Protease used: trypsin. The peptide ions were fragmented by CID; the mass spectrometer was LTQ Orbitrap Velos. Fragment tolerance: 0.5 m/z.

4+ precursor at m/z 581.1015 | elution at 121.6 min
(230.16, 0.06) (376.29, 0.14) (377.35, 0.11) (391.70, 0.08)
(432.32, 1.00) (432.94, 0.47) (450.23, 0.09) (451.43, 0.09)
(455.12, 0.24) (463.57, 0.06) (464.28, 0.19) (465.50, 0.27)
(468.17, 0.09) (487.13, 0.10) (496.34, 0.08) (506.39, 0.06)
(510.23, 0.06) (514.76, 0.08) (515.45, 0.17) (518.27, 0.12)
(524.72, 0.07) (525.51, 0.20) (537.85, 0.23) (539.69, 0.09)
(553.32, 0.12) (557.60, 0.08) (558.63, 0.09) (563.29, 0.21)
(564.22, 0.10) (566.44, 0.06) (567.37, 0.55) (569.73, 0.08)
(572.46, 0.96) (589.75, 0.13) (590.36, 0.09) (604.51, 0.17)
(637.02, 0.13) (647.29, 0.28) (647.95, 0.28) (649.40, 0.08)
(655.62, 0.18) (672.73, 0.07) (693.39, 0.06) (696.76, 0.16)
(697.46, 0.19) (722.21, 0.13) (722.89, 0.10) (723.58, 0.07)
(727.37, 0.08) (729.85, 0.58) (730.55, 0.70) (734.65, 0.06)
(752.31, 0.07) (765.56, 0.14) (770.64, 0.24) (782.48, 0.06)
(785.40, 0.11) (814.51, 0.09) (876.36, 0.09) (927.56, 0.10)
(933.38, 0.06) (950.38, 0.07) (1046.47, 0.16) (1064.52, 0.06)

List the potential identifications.
(+229.16)-RGLLLFVDEADAFLRK(+229.16) (near certain, 99%)

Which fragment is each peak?
376.29 y1+ | 391.70 b5++ | 432.32 y5++ or y9+++ | 465.50 b6++ | 514.76 b7++ | 525.51 y7++ | 572.46 b8++ | 589.75 y8++ or y13+++ | 637.02 b9++ | 647.29 y9++ | 672.73 b10++ | 696.76 y10++ | 729.85 b11++ | 765.56 b12++ or b5-NH3+ | 770.64 y11++ | 782.48 b5+